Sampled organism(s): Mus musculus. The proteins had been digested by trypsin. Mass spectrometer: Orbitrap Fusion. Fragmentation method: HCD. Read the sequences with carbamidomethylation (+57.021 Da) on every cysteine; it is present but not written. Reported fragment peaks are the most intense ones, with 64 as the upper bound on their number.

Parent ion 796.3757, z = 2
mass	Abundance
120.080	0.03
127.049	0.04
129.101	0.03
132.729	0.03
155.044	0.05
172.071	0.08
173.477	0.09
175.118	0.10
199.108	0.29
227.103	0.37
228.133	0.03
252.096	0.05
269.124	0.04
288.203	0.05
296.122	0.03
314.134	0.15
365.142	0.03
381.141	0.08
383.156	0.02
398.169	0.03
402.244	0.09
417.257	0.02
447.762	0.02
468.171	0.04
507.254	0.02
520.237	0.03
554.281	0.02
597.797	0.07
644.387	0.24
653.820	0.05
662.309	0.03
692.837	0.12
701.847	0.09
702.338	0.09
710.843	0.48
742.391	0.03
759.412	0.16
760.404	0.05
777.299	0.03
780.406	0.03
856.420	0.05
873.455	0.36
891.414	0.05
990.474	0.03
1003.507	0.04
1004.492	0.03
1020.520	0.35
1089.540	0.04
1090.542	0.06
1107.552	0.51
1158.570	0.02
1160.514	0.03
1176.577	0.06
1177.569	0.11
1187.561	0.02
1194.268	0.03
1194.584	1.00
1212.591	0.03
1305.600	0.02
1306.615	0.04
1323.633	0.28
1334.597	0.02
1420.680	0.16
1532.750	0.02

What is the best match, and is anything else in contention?
GNPESSFNDK[+114.0429]NLR
Conf.: near certain, 99%

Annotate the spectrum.
y1: 175.118
y2: 288.203
y3: 402.244
y4: 644.387
y5: 759.412
y6: 873.455
y7: 1020.520
y8: 1107.552
y8++: 554.281
y9: 1194.584
y9++: 597.797
y10: 1323.633
y10++: 662.309
y11: 1420.680
y11++: 710.843
b2: 172.071
b3: 269.124
b4: 398.169
y5-NH3: 742.391
y6-NH3: 856.420
y8-H2O: 1089.540
y9-H2O: 1176.577
y9-NH3: 1177.569
y11-NH3++: 702.338
b2-NH3: 155.044
b3-NH3: 252.096
b4-NH3: 381.141
b5-NH3: 468.171
int(PE-CO): 199.108
int(PE): 227.103
int(NL): 228.133
int(PES-H2O): 296.122
int(PES): 314.134
immonium F: 120.080